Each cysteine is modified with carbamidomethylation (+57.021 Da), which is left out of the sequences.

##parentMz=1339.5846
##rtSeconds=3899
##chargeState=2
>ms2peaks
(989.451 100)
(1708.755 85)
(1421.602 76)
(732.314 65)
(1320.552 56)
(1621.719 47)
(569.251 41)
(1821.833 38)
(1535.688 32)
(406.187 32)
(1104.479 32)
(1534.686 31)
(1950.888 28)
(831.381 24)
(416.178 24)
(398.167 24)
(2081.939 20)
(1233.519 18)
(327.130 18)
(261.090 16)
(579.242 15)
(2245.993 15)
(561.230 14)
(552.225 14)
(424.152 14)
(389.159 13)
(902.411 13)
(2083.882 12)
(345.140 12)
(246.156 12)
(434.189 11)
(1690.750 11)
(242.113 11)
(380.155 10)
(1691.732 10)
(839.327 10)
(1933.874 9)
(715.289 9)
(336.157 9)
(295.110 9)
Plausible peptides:
1) SSSTAYMELSSLTSEDSAVYYCAR - 0.99
Mods: only the fixed ones
Calculated mass: 2677.1524 Da
Backbone bonds with an ion: 17 of 23
Observed mass: 2677.155 Da
Peak labels: {"y8": 989.451, "y15": 1708.755, "y12": 1421.602, "y5": 732.314, "y11": 1320.552, "y14": 1621.719, "y4": 569.251, "y16": 1821.833, "y13 13C": 1535.688, "y3": 406.187, "y9": 1104.479, "y13": 1534.686, "y17": 1950.888, "y6": 831.381, "b5-H2O": 416.178, "y10": 1233.519, "internal-ME": 261.090, "b6-H2O": 579.242, "y4-NH3": 552.225, "internal-YME": 424.152, "y3-NH3": 389.159, "y7": 902.411, "b4-H2O": 345.140, "y2": 246.156, "b5": 434.189, "y15-H2O": 1690.750, "y15-NH3": 1691.732, "b8-H2O": 839.327, "y5-NH3": 715.289, "internal-TAY": 336.157, "internal-YM": 295.110}

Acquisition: Protease for the digest: trypsin. Acquired on Q Exactive with HCD.